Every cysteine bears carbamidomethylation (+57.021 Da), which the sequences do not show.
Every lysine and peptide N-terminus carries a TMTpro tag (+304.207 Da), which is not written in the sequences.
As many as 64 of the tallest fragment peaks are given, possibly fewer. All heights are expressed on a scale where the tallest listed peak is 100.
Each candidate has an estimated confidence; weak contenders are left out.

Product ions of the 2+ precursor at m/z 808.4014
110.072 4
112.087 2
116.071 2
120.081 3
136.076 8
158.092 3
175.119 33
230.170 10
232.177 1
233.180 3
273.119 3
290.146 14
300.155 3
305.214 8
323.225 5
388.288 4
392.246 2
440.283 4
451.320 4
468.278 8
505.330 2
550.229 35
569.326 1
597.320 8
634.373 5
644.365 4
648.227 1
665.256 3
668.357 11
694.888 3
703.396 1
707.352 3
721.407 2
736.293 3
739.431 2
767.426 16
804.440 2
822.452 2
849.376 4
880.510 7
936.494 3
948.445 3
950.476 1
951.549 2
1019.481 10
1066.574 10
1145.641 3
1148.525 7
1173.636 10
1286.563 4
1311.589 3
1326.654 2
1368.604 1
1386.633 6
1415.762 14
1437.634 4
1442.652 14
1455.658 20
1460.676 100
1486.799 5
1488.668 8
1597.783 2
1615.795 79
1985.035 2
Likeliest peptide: YEAVIADMEDR
Match confidence: high
Elemental formula: C63[13C]7H111N15[15N]2O24S
Theoretical neutral mass: 1614.7884 Da
Precursor mass error: -0.1 ppm
Source protein: Myosin-10-like isoform X1 (LOC103062396, A0A9F5IRA6)
Position in protein: 1043-1053
Order taken from the database: M8-E9
What each peak is: imm R-NH3 (112.087), imm Y (136.076), y1-NH3+ (158.092), y1+ (175.119), y2-NH3+ (273.119), y2+ (290.146), int(EAV) (300.155), tag ion (305.214), a1+ (440.283), b1+ (468.278), y4+ (550.229), a2+ (569.326), b2+ (597.320), y5-NH3+ (648.227), y5+ (665.256), b3+ (668.357), y6+ (736.293), a4+ (739.431), b4+ (767.426), y7+ (849.376), b5+ (880.510), y8+ (948.445), b6+ (951.549), y9+ (1019.481), b7+ (1066.574), y10+ (1148.525), b9+ (1326.654), prec+ (1615.795)

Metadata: This one is from Python bivittatus. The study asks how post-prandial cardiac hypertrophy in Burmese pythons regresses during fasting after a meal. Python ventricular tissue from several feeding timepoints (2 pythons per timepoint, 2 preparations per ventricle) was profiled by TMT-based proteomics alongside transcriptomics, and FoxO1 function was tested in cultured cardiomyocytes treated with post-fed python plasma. Protein digestion was performed with trypsin. Instrument for these spectra: Q Exactive HF-X. Multiply charged fragments may be listed at their singly charged m/z, since the data were charge-deconvoluted.